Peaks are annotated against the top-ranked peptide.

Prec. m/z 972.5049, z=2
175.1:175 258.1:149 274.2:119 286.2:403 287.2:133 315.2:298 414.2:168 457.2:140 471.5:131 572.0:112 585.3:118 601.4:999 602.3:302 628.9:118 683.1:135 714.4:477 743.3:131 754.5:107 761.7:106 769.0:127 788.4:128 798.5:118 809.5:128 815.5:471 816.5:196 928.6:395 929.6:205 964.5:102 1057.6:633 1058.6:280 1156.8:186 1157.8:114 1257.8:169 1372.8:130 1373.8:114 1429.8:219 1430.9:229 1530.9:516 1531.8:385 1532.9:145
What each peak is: {"y5": 601.4, "y9": 1057.6, "y14": 1530.9, "y6": 714.4, "y7": 815.5, "b2": 286.2, "y8": 928.6, "y14 isotope": 1531.8, "y5 isotope": 602.3, "y9 isotope": 1058.6, "y13 isotope": 1430.9, "y13": 1429.8, "y8 isotope": 929.6, "y7 isotope": 816.5, "y10": 1156.8, "y1": 175.1, "y11": 1257.8, "b3": 414.2, "a2": 258.1, "y12": 1372.8, "b7": 788.4, "y2": 274.2, "y7-NH3": 798.5, "y12 isotope": 1373.8, "y10 isotope": 1157.8}
Plausible peptides:
1) VWQTGDTVELTLPTEVR	99%
Elemental formula: C86H138N22O29 | Calculated mass: 1943.0000 Da | Mass error: -2.4 ppm | Share of listed intensity explained: 78% | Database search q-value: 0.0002 | Precursor neutral mass: 1942.995 Da | Order not shown by the fragments: V1-W2, P13-E15

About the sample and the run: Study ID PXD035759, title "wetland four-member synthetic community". Conditions of this sample: organism: Ruminiclostridium cellulolyticum + Desulfovibrio vulgaris + Methanospirillum hungatei + Methanosaeta concilii; strain: H10 + Hildenborough + JF-1 + GP6; material: cells (quad-culture cell pellet); medium: modified VM medium with 10 g/L cellulose. Proteins were digested with trypsin. Instrument = LTQ Orbitrap Elite; fragmentation = HCD. The fragment scans are low resolution (about ±0.5 m/z).